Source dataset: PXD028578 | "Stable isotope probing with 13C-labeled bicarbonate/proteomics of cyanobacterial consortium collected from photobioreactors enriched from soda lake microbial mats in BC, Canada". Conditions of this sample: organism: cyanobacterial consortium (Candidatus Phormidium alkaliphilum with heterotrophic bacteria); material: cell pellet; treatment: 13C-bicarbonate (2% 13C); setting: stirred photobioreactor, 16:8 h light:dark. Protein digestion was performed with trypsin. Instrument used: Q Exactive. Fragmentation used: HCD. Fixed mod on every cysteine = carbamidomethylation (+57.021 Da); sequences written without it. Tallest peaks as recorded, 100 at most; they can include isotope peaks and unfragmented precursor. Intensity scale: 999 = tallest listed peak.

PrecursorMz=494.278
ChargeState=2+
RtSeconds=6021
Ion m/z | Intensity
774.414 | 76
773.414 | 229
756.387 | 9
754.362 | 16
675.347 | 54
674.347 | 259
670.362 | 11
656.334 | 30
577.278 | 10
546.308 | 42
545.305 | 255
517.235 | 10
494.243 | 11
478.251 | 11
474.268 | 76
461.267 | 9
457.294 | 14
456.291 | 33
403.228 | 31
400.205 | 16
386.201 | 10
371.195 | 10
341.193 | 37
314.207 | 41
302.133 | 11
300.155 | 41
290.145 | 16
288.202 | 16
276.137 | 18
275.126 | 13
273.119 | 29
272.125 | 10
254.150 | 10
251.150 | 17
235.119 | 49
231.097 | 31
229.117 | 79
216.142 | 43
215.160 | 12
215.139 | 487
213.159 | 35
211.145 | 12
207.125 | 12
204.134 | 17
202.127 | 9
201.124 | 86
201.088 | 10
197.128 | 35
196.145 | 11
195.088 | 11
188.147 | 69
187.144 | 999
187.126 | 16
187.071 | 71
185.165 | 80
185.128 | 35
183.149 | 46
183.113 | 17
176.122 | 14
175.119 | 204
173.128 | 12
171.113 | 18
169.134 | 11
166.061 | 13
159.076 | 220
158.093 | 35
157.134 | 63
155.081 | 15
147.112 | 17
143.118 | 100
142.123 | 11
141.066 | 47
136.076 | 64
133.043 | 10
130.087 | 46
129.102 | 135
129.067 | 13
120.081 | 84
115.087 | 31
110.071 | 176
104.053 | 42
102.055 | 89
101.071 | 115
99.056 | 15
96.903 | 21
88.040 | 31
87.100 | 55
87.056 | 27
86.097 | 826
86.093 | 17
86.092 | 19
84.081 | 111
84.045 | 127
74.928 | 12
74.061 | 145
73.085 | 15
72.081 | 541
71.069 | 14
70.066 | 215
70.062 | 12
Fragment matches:
| m/z | ion |
|---|---|
| 175.119 | y1 |
| 290.145 | y2 |
| 403.228 | y3 |
| 474.268 | y4 |
| 545.305 | y5 |
| 674.347 | y6 |
| 773.414 | y7 |
| 215.139 | b2 |
| 314.207 | b3 |
| 158.093 | y1-NH3 |
| 273.119 | y2-NH3 |
| 386.201 | y3-NH3 |
| 656.334 | y6-H2O |
| 756.387 | y7-NH3 |
| 197.128 | b2-H2O |
| 74.061 | a1 |
| 187.144 | a2 |
| 157.134 | internal-AL-CO |
| 185.128 | internal-AL |
| 185.165 | internal-LV-CO |
| 201.088 | internal-EA |
| 201.124 | internal-VE-CO |
| 213.159 | internal-LV |
| 229.117 | internal-VE |
| 272.125 | internal-EAA |
| 300.155 | internal-VEA |
| 371.195 | internal-VEAA |
| 72.081 | imm V |
| 84.045 | imm E-H2O |
| 86.097 | imm L/I |
| 88.040 | imm D |
| 102.055 | imm E |
| 73.085 | imm V iso1 |
| 87.100 | imm L/I iso1 |
| 176.122 | y1 iso1 |
| 188.147 | a2 iso1 |
| 202.127 | internal-VE-CO iso1 |
| 216.142 | b2 iso1 |
| 546.308 | y5 iso1 |
| 675.347 | y6 iso1 |
| 774.414 | y7 iso1 |
Rank 1: TLVEAALDR [0.99]
Share of listed intensity explained: 71%
Bonds covered: 7 of 8
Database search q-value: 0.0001
Precursor neutral mass: 986.541 Da
Stretches of unproven order: T1-L2